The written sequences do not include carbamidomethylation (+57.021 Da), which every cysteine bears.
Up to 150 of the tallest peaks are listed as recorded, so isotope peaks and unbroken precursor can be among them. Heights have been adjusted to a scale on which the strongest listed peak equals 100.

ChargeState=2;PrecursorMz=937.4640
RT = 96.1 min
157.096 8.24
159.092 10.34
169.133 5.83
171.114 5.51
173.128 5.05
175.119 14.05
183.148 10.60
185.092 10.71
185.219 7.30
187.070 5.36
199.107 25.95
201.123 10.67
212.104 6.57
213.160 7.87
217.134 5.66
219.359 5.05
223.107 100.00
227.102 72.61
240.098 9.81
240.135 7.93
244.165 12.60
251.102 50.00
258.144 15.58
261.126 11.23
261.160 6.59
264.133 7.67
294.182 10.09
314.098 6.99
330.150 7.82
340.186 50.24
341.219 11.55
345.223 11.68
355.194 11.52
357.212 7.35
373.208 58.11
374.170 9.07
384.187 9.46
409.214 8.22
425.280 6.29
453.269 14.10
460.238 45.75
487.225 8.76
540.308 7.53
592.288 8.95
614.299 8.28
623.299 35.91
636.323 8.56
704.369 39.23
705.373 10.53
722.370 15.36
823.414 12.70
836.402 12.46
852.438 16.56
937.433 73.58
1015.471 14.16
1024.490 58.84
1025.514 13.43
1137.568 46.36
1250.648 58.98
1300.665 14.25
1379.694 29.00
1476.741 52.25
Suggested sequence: SYFPELLSNTVYSPEK - 99%
Modified residues: none
Molecular formula: C87H128N18O28
Intensity explained: 68%
Cleavages seen: 11 of 15
From protein: Multiple inositol polyphosphate phosphatase 1 (g.36568, A0A1B6GW26)
Protein positions: 143-158
Neutral mass: 1872.913 Da
Order taken from the database: S1-Y2, S8-N9, P14-K16
Explained peaks:
| m/z | ion |
|---|---|
| 157.096 | SP-CO internal |
| 173.128 | LS-CO internal |
| 185.092 | SP internal |
| 199.107 | PE-CO internal |
| 201.123 | LS internal |
| 223.107 | a2 |
| 227.102 | PE internal |
| 251.102 | b2 |
| 258.144 | y2-H2O |
| 340.186 | PEL internal |
| 355.194 | y3-H2O |
| 373.208 | y3 |
| 374.170 | FPE internal |
| 453.269 | PELL internal |
| 460.238 | y4 |
| 623.299 | y5 |
| 704.369 | y6-H2O |
| 705.373 | y6-H2O M+1 |
| 722.370 | y6 |
| 823.414 | y7 |
| 1024.490 | y9 |
| 1137.568 | y10 |
| 1250.648 | y11 |
| 1379.694 | y12 |
| 1476.741 | y13 |

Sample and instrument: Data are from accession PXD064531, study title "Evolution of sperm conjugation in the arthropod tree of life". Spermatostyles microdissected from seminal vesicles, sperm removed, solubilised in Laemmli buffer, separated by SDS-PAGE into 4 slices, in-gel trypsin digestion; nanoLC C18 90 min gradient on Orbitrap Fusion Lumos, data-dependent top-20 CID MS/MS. The sample: organism: Cuerna striata; material: spermatostyles (pooled from several males); extract: SDS-PAGE gel slice, in-gel tryptic digest; fraction: gel slice 2. For digestion, trypsin was used. Acquired on Orbitrap Fusion Lumos.